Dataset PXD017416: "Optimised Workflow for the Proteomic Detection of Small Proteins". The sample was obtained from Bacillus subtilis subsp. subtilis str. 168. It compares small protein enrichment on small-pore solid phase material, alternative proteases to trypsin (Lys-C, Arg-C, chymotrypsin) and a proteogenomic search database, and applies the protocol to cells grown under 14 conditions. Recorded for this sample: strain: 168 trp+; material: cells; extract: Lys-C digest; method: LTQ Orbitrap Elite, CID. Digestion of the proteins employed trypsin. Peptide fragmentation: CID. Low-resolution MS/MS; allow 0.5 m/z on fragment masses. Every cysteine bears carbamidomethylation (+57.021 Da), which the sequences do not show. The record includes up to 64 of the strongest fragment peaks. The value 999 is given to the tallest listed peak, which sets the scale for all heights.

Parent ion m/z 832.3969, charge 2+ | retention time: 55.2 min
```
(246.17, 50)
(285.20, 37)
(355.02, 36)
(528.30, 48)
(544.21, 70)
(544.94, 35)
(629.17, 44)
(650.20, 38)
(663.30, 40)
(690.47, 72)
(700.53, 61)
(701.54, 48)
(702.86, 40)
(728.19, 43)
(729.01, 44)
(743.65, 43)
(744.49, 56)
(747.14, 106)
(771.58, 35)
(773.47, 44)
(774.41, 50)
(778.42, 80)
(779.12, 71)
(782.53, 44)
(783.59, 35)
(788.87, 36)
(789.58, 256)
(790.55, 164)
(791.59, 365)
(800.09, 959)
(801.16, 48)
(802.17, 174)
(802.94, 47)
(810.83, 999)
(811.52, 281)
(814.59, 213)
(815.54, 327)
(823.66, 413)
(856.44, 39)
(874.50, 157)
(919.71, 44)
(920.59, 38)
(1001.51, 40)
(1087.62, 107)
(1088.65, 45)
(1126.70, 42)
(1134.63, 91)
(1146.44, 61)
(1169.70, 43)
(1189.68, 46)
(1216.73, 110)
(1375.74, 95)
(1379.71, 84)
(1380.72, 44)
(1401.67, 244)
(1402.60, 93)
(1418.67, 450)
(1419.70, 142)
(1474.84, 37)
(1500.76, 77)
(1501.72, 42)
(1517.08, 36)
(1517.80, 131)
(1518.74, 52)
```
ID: (carb)-GAIYEGRPNGMNDVK (medium, 80%) or another sequence or form (very low, 20%)
Explained peaks:
* 246.17 = y(2)
* 285.20 = b(3)
* 663.30 = y(6)
* 690.47 = y(12)²⁺
* 747.14 = y(13)²⁺
* 773.47 = b(7)-NH3
* 782.53 = y(14)²⁺
* 823.66 = precursor-H2O²⁺
* 856.44 = y(8)-H2O
* 874.50 = y(8)
* 1001.51 = b(9)
* 1087.62 = y(10)
* 1088.65 = y(10) M+1
* 1189.68 = b(11)
* 1216.73 = y(11)
* 1379.71 = y(12)
* 1380.72 = y(12) M+1
* 1401.67 = b(13)-NH3
* 1402.60 = b(13)-NH3 M+1
* 1418.67 = b(13)
* 1419.70 = b(13) M+1
* 1474.84 = y(13)-H2O
* 1500.76 = b(14)-NH3
* 1501.72 = b(14)-NH3 M+1
* 1517.80 = b(14)
* 1518.74 = b(14) M+1